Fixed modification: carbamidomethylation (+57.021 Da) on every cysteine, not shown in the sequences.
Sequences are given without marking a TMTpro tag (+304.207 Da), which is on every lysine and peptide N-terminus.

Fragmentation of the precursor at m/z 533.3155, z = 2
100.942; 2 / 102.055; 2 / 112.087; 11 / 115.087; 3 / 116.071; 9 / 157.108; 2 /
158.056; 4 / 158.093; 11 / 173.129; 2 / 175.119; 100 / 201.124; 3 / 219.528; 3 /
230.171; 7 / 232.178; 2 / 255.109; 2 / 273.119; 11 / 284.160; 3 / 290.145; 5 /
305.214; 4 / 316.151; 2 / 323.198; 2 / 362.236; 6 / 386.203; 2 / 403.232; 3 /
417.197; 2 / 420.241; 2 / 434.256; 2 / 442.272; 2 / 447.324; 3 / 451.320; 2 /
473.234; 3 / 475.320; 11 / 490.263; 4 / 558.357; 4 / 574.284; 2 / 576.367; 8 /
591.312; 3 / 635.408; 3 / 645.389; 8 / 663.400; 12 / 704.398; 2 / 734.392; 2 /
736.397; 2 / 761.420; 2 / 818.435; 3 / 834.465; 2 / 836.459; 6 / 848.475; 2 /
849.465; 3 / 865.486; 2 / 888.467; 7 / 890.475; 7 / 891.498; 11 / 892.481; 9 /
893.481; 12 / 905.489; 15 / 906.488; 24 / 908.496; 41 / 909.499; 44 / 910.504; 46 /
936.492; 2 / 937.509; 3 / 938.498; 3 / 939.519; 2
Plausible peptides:
- GLTSLDR: 80%
- GLTSIDR: 15%
Leucine and isoleucine cannot be told apart here.
Precursor neutral mass: 1064.616 Da
Matched peaks, assuming the first: 175.119 y1 +R; 290.145 y2 +D; 403.232 y3 +L; 490.263 y4 +S; 591.312 y5 +T; 704.398 y6 +L; 362.236 b1 +G; 475.320 b2 +L; 576.367 b3 +T; 663.400 b4 +S; 157.108 y1-H2O; 158.093 y1-NH3; 273.119 y2-NH3; 386.203 y3-NH3; 473.234 y4-NH3; 574.284 y5-NH3; 558.357 b3-H2O; 645.389 b4-H2O; 447.324 a2; 635.408 a4; 316.151 int(SLD); 417.197 int(TSLD); 112.087 Imm-R-NH3; 305.214 tag ion

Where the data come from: Derived from Arabidopsis thaliana. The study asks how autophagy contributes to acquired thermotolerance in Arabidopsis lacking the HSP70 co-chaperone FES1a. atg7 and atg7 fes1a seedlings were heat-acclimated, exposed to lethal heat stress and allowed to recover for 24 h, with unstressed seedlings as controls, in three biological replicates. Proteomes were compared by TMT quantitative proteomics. Recorded for this sample: material: seedlings; medium: MS solid medium. Peptides were generated by digestion with trypsin. Instrument = Q Exactive HF; fragmentation = HCD.